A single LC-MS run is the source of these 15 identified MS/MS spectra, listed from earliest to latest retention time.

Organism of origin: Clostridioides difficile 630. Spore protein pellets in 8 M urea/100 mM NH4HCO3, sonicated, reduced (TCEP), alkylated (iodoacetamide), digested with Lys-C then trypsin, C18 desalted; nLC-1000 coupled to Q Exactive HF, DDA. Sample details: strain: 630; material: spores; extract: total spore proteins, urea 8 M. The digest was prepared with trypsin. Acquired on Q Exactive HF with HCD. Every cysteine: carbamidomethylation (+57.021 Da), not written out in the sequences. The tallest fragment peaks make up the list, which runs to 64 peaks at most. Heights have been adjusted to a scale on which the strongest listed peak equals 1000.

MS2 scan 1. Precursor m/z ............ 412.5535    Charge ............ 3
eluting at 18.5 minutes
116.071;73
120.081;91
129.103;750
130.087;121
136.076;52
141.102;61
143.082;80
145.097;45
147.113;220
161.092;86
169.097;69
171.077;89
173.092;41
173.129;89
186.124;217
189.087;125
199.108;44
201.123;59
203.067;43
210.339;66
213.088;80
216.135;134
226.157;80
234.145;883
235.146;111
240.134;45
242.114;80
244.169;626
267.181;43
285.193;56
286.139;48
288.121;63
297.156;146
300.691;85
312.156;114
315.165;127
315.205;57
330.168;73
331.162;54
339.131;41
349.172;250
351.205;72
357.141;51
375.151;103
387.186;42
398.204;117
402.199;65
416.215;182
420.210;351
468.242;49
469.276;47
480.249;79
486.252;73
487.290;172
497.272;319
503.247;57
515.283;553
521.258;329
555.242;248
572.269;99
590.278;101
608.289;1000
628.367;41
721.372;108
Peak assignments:
mz,ion
147.113,y(1)
234.145,y(2)
349.172,y(3)
420.210,y(4)
521.258,y(5)
608.289,y(6)
721.372,y(7)
186.124,b(2)
315.165,b(3)
416.215,b(4)
515.283,b(5)
628.367,b(6)
129.103,y(1)-H2O
130.087,y(1)-NH3
216.135,y(2)-H2O
331.162,y(3)-H2O
402.199,y(4)-H2O
503.247,y(5)-H2O
590.278,y(6)-H2O
169.097,b(2)-NH3
297.156,b(3)-H2O
398.204,b(4)-H2O
497.272,b(5)-H2O
487.290,a(5)
145.097,internal-TA-CO
161.092,internal-ST-CO
171.077,internal-ST-H2O
173.092,internal-TA
173.129,internal-TV-CO
189.087,internal-ST
201.123,internal-TV
203.067,internal-DS
288.121,internal-TAD
312.156,internal-ETV-H2O
330.168,internal-ETV
375.151,internal-STAD
Leading candidate: GKETVISTADSK
How sure: 99%
Chemical formula: C51H90N14O21
Backbone bonds with an ion: 10 of 11
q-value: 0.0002

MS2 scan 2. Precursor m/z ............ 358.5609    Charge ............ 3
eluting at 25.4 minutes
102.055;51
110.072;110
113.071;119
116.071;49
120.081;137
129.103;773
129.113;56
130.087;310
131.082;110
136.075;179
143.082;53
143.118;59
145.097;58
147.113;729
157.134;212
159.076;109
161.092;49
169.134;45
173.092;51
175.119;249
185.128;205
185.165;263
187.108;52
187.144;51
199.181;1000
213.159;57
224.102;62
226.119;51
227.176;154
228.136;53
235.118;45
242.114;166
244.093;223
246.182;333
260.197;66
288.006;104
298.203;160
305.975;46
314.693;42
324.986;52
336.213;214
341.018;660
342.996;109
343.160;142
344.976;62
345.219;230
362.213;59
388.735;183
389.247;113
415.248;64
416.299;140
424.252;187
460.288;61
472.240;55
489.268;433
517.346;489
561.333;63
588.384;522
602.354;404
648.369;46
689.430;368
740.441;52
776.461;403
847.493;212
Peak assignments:
mz,ion
147.113,y(1)
416.299,y(3)
517.346,y(4)
588.384,y(5)
689.430,y(6)
345.219,y(6)(2+)
776.461,y(7)
388.735,y(7)(2+)
847.493,y(8)
424.252,y(8)(2+)
227.176,b(2)
129.103,y(1)-H2O
130.087,y(1)-NH3
336.213,y(6)-H2O(2+)
415.248,y(8)-H2O(2+)
199.181,a(2)
131.082,internal-AS-CO
145.097,internal-TA-CO
157.134,internal-IA-CO
159.076,internal-AS
173.092,internal-TA
185.128,internal-IA
129.113,immonium R
Leading candidate: IIASTATIRK
How sure: 99%
Chemical formula: C47H88N14O14
Backbone bonds with an ion: 7 of 9
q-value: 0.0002

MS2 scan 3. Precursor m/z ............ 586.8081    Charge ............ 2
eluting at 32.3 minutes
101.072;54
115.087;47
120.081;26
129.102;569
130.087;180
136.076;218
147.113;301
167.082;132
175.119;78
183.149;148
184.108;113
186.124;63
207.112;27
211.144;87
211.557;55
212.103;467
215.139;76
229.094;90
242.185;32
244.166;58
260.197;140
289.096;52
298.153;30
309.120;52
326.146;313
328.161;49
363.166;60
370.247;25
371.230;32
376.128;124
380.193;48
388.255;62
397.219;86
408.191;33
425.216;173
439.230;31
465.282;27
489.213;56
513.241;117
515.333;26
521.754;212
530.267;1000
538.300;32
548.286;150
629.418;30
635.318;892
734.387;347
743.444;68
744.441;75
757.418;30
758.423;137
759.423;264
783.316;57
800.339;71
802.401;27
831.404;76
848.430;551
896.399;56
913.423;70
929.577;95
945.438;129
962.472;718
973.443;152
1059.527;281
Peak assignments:
mz,ion
147.113,y(1)
260.197,y(2)
388.255,y(3)
548.286,y(4)
635.318,y(5)
734.387,y(6)
848.430,y(7)
962.472,y(8)
1059.527,y(9)
530.267,y(9)(2+)
211.144,b(2)
439.230,b(4)
538.300,b(5)
913.423,b(8)
129.102,y(1)-H2O
130.087,y(1)-NH3
242.185,y(2)-H2O
370.247,y(3)-H2O
371.230,y(3)-NH3
831.404,y(7)-NH3
945.438,y(8)-NH3
521.754,y(9)-NH3(2+)
896.399,b(8)-NH3
183.149,a(2)
184.108,internal-PN-CO
212.103,internal-PN
229.094,internal-NN
289.096,internal-CQ
326.146,internal-PNN
328.161,internal-NNV
376.128,internal-SCQ
425.216,internal-PNNV
489.213,internal-SCQI
101.072,immonium Q
Leading candidate: IPNNVSCQIK
How sure: 99%
Chemical formula: C49H85N15O16S
Backbone bonds with an ion: 9 of 9
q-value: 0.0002

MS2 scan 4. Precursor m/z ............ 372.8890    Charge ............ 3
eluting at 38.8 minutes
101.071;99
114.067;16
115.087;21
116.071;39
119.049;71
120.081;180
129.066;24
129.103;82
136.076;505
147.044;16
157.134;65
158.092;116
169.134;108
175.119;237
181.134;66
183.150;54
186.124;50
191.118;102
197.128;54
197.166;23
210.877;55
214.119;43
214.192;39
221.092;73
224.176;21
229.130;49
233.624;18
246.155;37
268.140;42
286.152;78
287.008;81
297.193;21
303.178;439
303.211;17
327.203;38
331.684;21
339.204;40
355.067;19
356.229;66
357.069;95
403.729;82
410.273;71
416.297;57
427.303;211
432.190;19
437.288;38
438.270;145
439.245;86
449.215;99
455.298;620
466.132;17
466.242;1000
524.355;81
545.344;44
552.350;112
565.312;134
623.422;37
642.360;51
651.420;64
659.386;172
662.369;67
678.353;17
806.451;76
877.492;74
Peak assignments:
mz,ion
175.119,y(1)
246.155,y(2)
303.178,y(3)
466.242,y(4)
233.624,y(4)(2+)
565.312,y(5)
662.369,y(6)
331.684,y(6)(2+)
356.229,b(3)
455.298,b(4)
552.350,b(5)
651.420,b(6)
158.092,y(1)-NH3
229.130,y(2)-NH3
286.152,y(3)-NH3
449.215,y(4)-NH3
224.176,b(2)-H2O
339.204,b(3)-NH3
437.288,b(4)-H2O
438.270,b(4)-NH3
214.192,a(2)
427.303,a(4)
524.355,a(5)
623.422,a(6)
169.134,internal-VP-CO
186.124,internal-NV-CO
197.128,internal-VP
214.119,internal-NV
221.092,internal-YG
327.203,internal-INV
136.076,immonium Y
Leading candidate: KINVPVYGAR
How sure: 99%
Chemical formula: C51H85N15O13
Backbone bonds with an ion: 7 of 9
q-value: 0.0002
Probably co-isolated: GAIAFNEIRK, 3+, precursor 373.55. Ions: b(2) 129.066, y(2) 303.211, y(3) 416.297, y(4) 545.344, y(5) 659.386, y(6) 806.451, y(7) 877.492

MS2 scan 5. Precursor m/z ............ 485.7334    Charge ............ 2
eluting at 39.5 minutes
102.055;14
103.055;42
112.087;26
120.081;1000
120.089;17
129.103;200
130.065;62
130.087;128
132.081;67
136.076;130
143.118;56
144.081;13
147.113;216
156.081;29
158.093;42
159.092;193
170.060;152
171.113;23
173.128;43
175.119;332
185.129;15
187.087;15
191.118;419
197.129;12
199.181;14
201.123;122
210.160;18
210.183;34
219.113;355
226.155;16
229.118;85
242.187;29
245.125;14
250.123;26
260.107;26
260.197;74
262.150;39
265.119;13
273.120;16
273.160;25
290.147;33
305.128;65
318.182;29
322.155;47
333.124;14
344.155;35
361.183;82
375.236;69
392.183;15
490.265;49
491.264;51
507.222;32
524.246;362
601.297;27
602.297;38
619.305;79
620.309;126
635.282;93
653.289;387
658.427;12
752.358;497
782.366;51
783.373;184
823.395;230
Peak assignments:
mz,ion
175.119,y(1)
290.147,y(2)
361.183,y(3)
524.246,y(4)
653.289,y(5)
752.358,y(6)
823.395,y(7)
219.113,b(2)
318.182,b(3)
158.093,y(1)-NH3
273.120,y(2)-NH3
344.155,y(3)-NH3
507.222,y(4)-NH3
635.282,y(5)-H2O
191.118,a(2)
143.118,internal-AV-CO
171.113,internal-AV
201.123,internal-VE-CO
229.118,internal-VE
392.183,internal-VEY
102.055,immonium E
112.087,immonium R-NH3
120.081,immonium F
136.076,immonium Y
Leading candidate: FAVEYADR
How sure: 99%
Chemical formula: C44H63N11O14
Backbone bonds with an ion: 7 of 7
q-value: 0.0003

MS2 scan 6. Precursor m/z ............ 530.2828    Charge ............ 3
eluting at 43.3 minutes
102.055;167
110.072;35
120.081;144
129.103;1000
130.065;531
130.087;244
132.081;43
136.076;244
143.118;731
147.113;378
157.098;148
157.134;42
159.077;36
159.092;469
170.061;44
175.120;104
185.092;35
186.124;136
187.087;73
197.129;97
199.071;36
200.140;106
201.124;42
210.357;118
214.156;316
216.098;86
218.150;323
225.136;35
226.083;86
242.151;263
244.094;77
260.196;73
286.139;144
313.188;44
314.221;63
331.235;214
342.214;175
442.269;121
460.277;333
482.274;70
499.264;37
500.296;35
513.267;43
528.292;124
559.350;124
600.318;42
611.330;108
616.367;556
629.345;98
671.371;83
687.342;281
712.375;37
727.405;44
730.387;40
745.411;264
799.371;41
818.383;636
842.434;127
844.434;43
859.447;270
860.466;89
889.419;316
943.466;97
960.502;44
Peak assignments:
mz,ion
147.113,y(1)
218.150,y(2)
331.235,y(3)
460.277,y(4)
559.350,y(5)
616.367,y(6)
745.411,y(7)
859.447,y(8)
960.502,y(9)
186.124,b(2)
342.214,b(4)
528.292,b(5)
629.345,b(6)
730.387,b(7)
844.434,b(8)
129.103,y(1)-H2O
130.087,y(1)-NH3
200.140,y(2)-H2O
201.124,y(2)-NH3
442.269,y(4)-H2O
727.405,y(7)-H2O
842.434,y(8)-NH3
225.136,b(3)-H2O
611.330,b(6)-H2O
712.375,b(7)-H2O
314.221,a(4)
500.296,a(5)
157.098,internal-GV
216.098,internal-TN
226.083,internal-NE-H2O
244.094,internal-NE
286.139,internal-EGV
102.055,immonium E
159.092,immonium W
Leading candidate: GKGVWTTNEGVEIAK
How sure: 99%
Chemical formula: C70H113N19O23
Backbone bonds with an ion: 12 of 14
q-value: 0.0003

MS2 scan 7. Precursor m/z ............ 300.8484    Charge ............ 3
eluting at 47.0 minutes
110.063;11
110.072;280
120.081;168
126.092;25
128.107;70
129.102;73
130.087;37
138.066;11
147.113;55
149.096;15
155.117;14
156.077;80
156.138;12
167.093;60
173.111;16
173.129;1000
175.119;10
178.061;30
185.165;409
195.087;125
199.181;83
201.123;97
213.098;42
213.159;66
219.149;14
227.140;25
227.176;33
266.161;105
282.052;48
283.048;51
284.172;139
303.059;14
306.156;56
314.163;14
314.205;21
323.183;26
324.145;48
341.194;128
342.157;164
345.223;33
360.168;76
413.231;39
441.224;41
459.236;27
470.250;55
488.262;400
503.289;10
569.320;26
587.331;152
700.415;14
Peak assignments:
mz,ion
147.113,y(1)
284.172,y(2)
341.194,y(3)
488.262,y(4)
587.331,y(5)
700.415,y(6)
201.123,b(2)
314.205,b(3)
129.102,y(1)-H2O
130.087,y(1)-NH3
266.161,y(2)-H2O
323.183,y(3)-H2O
470.250,y(4)-H2O
173.129,a(2)
167.093,internal-GH-CO
185.165,internal-LV-CO
195.087,internal-GH
199.181,internal-LL-CO
213.159,internal-LV
227.176,internal-LL
342.157,internal-FGH
441.224,internal-VFGH
110.072,immonium H
120.081,immonium F
Leading candidate: SLLVFGHK
How sure: 99%
Chemical formula: C43H69N11O10
Backbone bonds with an ion: 6 of 7
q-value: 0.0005

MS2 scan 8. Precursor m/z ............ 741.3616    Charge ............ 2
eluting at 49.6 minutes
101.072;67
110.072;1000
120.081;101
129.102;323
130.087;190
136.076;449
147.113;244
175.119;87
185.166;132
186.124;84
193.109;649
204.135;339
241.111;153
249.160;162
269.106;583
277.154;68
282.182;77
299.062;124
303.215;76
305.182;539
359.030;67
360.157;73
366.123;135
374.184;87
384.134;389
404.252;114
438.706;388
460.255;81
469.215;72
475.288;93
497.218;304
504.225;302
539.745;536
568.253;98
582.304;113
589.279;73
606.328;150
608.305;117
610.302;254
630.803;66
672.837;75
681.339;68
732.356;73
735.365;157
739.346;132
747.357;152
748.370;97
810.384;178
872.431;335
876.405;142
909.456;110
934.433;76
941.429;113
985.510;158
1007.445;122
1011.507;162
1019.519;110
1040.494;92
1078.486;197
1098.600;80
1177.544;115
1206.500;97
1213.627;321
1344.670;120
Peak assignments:
mz,ion
147.113,y(1)
204.135,y(2)
305.182,y(3)
404.252,y(4)
475.288,y(5)
606.328,y(6)
735.365,y(7)
872.431,y(8)
985.510,y(9)
1098.600,y(10)
1213.627,y(11)
1344.670,y(12)
672.837,y(12)(2+)
269.106,b(2)
384.134,b(3)
497.218,b(4)
610.302,b(5)
747.357,b(6)
374.184,b(6)(2+)
876.405,b(7)
438.706,b(7)(2+)
1007.445,b(8)
504.225,b(8)(2+)
1078.486,b(9)
539.745,b(9)(2+)
1177.544,b(10)
589.279,b(10)(2+)
129.102,y(1)-H2O
130.087,y(1)-NH3
186.124,y(2)-H2O
366.123,b(3)-H2O
630.803,b(11)-H2O(2+)
241.111,a(2)
582.304,a(5)
732.356,prec-H2O(2+)
360.157,internal-MDI
110.072,immonium H
Leading candidate: HMDIIHEMAVTGK
How sure: 90%
Chemical formula: C63H104N18O19S2
Backbone bonds with an ion: 12 of 12
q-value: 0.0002

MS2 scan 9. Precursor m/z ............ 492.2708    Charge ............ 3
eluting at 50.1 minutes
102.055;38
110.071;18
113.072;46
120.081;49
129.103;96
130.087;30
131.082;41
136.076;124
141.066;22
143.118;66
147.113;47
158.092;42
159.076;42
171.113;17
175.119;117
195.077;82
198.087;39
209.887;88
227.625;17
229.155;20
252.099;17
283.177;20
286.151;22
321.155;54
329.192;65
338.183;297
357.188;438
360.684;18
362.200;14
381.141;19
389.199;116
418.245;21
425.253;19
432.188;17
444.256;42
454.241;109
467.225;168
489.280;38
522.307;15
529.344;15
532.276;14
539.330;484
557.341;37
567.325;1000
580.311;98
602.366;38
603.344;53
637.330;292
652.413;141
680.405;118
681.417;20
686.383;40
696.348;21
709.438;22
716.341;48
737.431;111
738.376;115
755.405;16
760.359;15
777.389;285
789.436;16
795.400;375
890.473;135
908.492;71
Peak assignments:
mz,ion
175.119,y(1)
338.183,y(2)
467.225,y(3)
580.311,y(4)
637.330,y(5)
738.376,y(6)
795.400,y(7)
908.492,y(8)
286.151,b(2)
357.188,b(3)
454.241,b(4)
227.625,b(4)(2+)
567.325,b(5)
680.405,b(6)
737.431,b(7)
158.092,y(1)-NH3
321.155,y(2)-NH3
360.684,y(6)-H2O(2+)
777.389,y(7)-H2O
389.199,y(7)-H2O(2+)
890.473,y(8)-H2O
329.192,a(3)
539.330,a(5)
652.413,a(6)
709.438,a(7)
131.082,internal-GT-CO
141.066,internal-GT-H2O
143.118,internal-IG-CO
159.076,internal-GT
171.113,internal-IG
102.055,immonium E
136.076,immonium Y
Leading candidate: REAPIIGTGIEYR
How sure: 99%
Chemical formula: C65H107N19O20
Backbone bonds with an ion: 11 of 12
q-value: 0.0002

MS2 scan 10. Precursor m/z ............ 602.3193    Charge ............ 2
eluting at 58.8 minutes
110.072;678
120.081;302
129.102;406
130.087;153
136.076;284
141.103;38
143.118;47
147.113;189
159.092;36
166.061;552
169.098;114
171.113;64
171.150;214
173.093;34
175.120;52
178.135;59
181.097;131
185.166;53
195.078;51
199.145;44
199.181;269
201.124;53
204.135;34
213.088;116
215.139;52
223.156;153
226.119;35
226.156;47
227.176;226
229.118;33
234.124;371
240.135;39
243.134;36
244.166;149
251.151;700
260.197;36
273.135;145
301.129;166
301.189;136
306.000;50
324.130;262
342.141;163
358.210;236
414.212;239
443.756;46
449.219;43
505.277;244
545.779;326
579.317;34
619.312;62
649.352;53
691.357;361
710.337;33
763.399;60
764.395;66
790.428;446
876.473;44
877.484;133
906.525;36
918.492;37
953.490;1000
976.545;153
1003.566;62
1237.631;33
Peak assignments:
mz,ion
147.113,y(1)
244.166,y(2)
301.189,y(3)
358.210,y(4)
505.277,y(5)
691.357,y(6)
790.428,y(7)
953.490,y(8)
545.779,y(9)(2+)
251.151,b(2)
414.212,b(3)
129.102,y(1)-H2O
130.087,y(1)-NH3
226.156,y(2)-H2O
223.156,a(2)
273.135,internal-HY-CO
301.129,internal-HY
449.219,internal-YVW
110.072,immonium H
120.081,immonium F
136.076,immonium Y
159.092,immonium W
Leading candidate: IHYVWFGGPK
How sure: 99%
Chemical formula: C61H82N14O12
Backbone bonds with an ion: 9 of 9
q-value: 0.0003

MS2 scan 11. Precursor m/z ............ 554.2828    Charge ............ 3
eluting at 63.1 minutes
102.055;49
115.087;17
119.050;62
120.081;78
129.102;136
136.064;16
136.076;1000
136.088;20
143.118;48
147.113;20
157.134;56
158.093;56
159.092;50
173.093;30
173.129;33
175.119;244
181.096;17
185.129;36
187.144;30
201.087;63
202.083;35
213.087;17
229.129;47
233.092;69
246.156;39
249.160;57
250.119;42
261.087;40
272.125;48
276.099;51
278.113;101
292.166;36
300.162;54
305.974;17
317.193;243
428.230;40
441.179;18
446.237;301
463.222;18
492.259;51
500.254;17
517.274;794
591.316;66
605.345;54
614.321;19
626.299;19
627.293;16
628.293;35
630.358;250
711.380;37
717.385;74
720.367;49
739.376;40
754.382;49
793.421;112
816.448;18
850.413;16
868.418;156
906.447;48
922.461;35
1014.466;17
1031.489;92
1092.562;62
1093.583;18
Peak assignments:
mz,ion
175.119,y(1)
246.156,y(2)
317.193,y(3)
446.237,y(4)
517.274,y(5)
630.358,y(6)
793.421,y(7)
922.461,y(8)
1092.562,y(10)
278.113,b(2)
441.179,b(3)
626.299,b(5)
739.376,b(6)
868.418,b(7)
1031.489,b(8)
158.093,y(1)-NH3
229.129,y(2)-NH3
300.162,y(3)-NH3
428.230,y(4)-H2O
500.254,y(5)-NH3
261.087,b(2)-NH3
850.413,b(7)-H2O
1014.466,b(8)-NH3
250.119,a(2)
711.380,a(6)
157.134,internal-LA-CO
173.093,internal-AE-CO
185.129,internal-LA
201.087,internal-AE
272.125,internal-AEA
292.166,internal-YK
463.222,internal-GIEY
102.055,immonium E
136.076,immonium Y
Leading candidate: YNYKGIEYLAEAAR
How sure: 99%
Chemical formula: C76H113N19O23
Backbone bonds with an ion: 12 of 13
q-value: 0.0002

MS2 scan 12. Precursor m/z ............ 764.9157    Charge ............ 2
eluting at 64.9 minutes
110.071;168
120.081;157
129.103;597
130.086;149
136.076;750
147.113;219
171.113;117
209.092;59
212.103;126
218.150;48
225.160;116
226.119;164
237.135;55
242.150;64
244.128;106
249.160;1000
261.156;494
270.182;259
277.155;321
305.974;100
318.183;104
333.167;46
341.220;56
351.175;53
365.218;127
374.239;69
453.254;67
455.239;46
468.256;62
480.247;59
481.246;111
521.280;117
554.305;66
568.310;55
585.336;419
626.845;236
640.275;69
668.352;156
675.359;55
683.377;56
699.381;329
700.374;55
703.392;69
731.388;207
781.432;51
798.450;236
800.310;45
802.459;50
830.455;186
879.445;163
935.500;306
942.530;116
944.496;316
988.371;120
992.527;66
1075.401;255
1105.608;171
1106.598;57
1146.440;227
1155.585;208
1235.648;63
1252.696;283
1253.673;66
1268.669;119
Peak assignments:
mz,ion
147.113,y(1)
261.156,y(2)
374.239,y(3)
585.336,y(5)
699.381,y(6)
798.450,y(7)
935.500,y(8)
468.256,y(8)(2+)
1105.608,y(10)
1252.696,y(11)
626.845,y(11)(2+)
683.377,y(12)(2+)
277.155,b(2)
481.246,b(4)
731.388,b(6)
830.455,b(7)
944.496,b(8)
521.280,b(9)(2+)
1155.585,b(10)
1268.669,b(11)
129.103,y(1)-H2O
130.086,y(1)-NH3
244.128,y(2)-NH3
568.310,y(5)-NH3
781.432,y(7)-NH3
1235.648,y(11)-NH3
249.160,a(2)
703.392,a(6)
802.459,a(7)
171.113,internal-GL
212.103,internal-NP
237.135,internal-HV
318.183,internal-IFG
351.175,internal-HVN
455.239,internal-FGLH
110.071,immonium H
120.081,immonium F
136.076,immonium Y
Leading candidate: YIFGLHVNPNINK
How sure: 99%
Chemical formula: C72H109N19O18
Backbone bonds with an ion: 12 of 12
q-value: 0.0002

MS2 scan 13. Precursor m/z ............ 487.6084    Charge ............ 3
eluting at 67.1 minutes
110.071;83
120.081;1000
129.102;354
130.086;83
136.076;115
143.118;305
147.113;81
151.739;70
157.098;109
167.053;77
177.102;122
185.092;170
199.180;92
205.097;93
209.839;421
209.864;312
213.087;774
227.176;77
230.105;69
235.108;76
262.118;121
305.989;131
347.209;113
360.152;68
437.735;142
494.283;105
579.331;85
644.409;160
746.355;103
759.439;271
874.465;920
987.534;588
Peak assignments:
mz,ion
147.113,y(1)
644.409,y(5)
759.439,y(6)
874.465,y(7)
437.735,y(7)(2+)
987.534,y(8)
494.283,y(8)(2+)
579.331,y(10)(2+)
157.098,b(2)
130.086,y(1)-NH3
129.102,a(2)
177.102,internal-GF-CO
199.180,internal-II-CO
205.097,internal-GF
227.176,internal-II
262.118,internal-GFG
120.081,immonium F
Leading candidate: VGFGIIDDEVIRK
How sure: 99%
Chemical formula: C66H109N17O20
Backbone bonds with an ion: 7 of 12
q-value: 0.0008

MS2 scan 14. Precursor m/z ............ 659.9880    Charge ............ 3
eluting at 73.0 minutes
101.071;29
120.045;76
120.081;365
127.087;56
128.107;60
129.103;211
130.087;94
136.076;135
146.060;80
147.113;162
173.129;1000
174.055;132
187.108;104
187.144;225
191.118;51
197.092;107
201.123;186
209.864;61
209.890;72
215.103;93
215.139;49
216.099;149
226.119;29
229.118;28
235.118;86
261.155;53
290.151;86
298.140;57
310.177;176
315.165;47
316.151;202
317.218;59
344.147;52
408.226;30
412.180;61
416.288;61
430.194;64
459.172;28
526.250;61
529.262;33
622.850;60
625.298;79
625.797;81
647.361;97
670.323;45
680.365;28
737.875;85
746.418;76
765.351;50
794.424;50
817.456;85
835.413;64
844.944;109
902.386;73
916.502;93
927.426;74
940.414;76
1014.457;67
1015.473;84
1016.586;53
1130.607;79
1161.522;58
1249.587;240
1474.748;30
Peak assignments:
mz,ion
147.113,y(1)
310.177,y(2)
526.250,y(4)
902.386,y(7)
1015.473,y(8)
1249.587,y(10)
625.298,y(10)(2+)
201.123,b(2)
316.151,b(3)
129.103,y(1)-H2O
130.087,y(1)-NH3
298.140,b(3)-H2O
173.129,a(2)
187.108,internal-DV-CO
215.103,internal-DV
216.099,internal-TN
229.118,internal-ID
235.118,internal-PH
315.165,internal-VTN
430.194,internal-DVTN
120.081,immonium F
136.076,immonium Y
625.797,y(10)(2+) M+1
Leading candidate: SIDVTNVPHINFDTDYK
How sure: 99%
Chemical formula: C88H132N22O30
Backbone bonds with an ion: 8 of 16
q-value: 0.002

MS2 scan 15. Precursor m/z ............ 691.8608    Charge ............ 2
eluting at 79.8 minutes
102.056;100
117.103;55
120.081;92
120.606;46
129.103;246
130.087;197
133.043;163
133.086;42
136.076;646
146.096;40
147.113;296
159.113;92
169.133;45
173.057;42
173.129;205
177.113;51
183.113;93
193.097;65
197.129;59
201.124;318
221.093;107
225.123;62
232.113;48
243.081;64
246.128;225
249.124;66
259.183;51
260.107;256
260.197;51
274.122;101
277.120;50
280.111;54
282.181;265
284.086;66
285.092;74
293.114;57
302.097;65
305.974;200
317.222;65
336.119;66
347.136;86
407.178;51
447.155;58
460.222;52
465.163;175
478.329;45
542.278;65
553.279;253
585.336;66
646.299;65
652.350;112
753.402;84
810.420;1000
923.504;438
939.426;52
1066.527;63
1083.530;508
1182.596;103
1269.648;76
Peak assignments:
mz,ion
147.113,y(1)
553.279,y(4)
652.350,y(5)
753.402,y(6)
810.420,y(7)
923.504,y(8)
1083.530,y(9)
542.278,y(9)(2+)
1182.596,y(10)
1269.648,y(11)
201.124,b(2)
460.222,b(4)
129.103,y(1)-H2O
130.087,y(1)-NH3
1066.527,y(9)-NH3
183.113,b(2)-H2O
282.181,b(3)-H2O
173.129,a(2)
232.113,internal-VC-CO
246.128,internal-CL-CO
260.107,internal-VC
274.122,internal-CL
347.136,internal-SVC
407.178,internal-VCF
120.081,immonium F
133.043,immonium C(cam)
Leading candidate: ISVCLGTVCFVK
How sure: 99%
Chemical formula: C61H103N15O17S2
Backbone bonds with an ion: 9 of 11
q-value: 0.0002